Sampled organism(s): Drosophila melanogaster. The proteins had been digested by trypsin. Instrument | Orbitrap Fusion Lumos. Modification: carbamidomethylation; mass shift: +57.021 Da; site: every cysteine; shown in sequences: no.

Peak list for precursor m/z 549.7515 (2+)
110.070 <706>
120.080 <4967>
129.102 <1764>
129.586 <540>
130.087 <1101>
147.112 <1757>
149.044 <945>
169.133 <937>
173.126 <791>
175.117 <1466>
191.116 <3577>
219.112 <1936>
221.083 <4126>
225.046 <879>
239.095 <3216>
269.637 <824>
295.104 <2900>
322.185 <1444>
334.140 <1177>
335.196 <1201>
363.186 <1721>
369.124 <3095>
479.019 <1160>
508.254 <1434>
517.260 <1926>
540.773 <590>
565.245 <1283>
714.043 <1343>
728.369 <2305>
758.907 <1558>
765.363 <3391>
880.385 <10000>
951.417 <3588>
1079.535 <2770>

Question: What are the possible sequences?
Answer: FADSLDDSTK
Estimated probability: 0.99

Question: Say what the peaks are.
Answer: 120.080 imm. F; 129.102 y1-H2O; 130.087 y1-NH3; 147.112 y1; 191.116 a2; 219.112 b2; 334.140 b3; 335.196 y3; 565.245 y5; 765.363 y7; 880.385 y8; 951.417 y9

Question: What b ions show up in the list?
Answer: b2 and b3.